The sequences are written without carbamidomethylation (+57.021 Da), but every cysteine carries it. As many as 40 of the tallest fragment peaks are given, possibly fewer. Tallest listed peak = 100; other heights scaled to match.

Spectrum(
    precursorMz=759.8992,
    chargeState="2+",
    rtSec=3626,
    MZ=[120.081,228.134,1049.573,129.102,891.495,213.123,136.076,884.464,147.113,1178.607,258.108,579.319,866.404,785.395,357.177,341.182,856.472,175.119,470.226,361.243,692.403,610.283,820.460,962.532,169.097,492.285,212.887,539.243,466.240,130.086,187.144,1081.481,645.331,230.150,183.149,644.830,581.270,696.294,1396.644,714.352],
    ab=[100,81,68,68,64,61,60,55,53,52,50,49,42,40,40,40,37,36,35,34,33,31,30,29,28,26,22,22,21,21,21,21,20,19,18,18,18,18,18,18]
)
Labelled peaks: 147.113 y1 +K, 361.243 y3 +TL, 492.285 y4 +M, 579.319 y5 +S, 692.403 y6 +L, 820.460 y7 +Q, 891.495 y8 +A, 962.532 y9 +A, 1049.573 y10 +S, 1178.607 y11 +E, 213.123 b2 +[+42.0106]-AV, 341.182 b3 +Q, 470.226 b4 +E, 129.102 y1-H2O, 130.086 y1-NH3, 644.830 y12-H2O++, 645.331 y12-NH3++, 539.243 b5-H2O, 610.283 b6-H2O, 228.134 internal-VQ, 258.108 internal-QE, 357.177 internal-VQE
Candidate: [+42.0106]-AVQESAAQLSMTLK [99%]
PTMs: acetylation on the N-terminus | Bonds covered: 11 of 13 | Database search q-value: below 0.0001 | Protein match: E3 ubiquitin-protein transferase MAEA (MAEA, Q7L5Y9) | Location: 2-15 | Protein's organism: Homo sapiens | Measured neutral mass: 1517.784 Da | Residues the ladder does not order: A1-V2, T12-L13

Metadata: Species: Homo sapiens. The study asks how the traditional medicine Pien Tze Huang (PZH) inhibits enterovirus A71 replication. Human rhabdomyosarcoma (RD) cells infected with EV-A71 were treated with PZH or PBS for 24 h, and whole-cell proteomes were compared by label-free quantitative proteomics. Sample conditions: run type: blank. Proteins were proteolysed with trypsin. Precursors were fragmented using HCD; instrument: Q Exactive HF.